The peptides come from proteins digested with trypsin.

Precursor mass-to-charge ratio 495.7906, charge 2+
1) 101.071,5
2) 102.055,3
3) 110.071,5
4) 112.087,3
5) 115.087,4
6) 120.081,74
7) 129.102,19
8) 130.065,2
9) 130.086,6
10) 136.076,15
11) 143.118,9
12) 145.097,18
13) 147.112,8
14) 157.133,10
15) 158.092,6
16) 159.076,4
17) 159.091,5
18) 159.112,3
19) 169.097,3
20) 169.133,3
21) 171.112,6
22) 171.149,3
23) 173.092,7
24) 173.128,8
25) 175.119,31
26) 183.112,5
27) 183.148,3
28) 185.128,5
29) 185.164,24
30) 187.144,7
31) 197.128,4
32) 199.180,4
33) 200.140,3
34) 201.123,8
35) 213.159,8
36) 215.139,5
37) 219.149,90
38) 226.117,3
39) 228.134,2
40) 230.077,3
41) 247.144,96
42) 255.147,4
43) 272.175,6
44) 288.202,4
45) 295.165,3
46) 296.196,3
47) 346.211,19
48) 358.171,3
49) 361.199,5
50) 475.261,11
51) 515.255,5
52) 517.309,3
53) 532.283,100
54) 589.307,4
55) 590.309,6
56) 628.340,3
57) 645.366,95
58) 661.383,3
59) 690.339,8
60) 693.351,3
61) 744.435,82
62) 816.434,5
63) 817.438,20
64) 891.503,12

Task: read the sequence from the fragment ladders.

The precursor is at m/z 495.7906, its charge is 2+, and its neutral mass is 989.567 Da.

y series, read from the C-terminus, starting from water plus a proton (19.018):
y1 175.119: +156.101 = R
y 475.261: +300.142 = a gap that may be H + Y, or N + W (this step gives no order)
y 532.283: +57.022 = G
y 645.366: +113.083 = L/I
y 744.435: +99.069 = V
y 891.503: +147.068 = F
From the last y ion to the whole peptide (MH+): 99.07 = V

b ladder as read from the N-terminus, with a proton (1.007) as the base:
b2 247.144: +246.137 = a gap that may be F + V (this step gives no order)
b3 346.211: +99.067 = V

These steps get as far as VFVLG(300.142 Da)R, leaving the gaps open. Mass does not tell L from I, so L stands for either.

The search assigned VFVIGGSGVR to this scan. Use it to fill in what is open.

300.142 Da is GSGV, whose residues add up to 300.143.
The whole peptide comes to 989.566 Da, against 989.567 measured.

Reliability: very strong, 99%
Peak labels:
- y1, 175.12
- y5, 475.26
- y6, 532.28
- y7, 645.37
- y8, 744.44
- y9, 891.50
- b2, 247.14
- b3, 346.21
- y1-17, 158.09
- y6-17, 515.26
- y7-17, 628.34
- a2, 219.15
- int(IG-28), 143.12
- int(IG), 171.11
- int(VI-28), 185.16
- int(VI), 213.16
- int(IGG), 228.13
- imm(R-17), 112.09
- imm(F), 120.08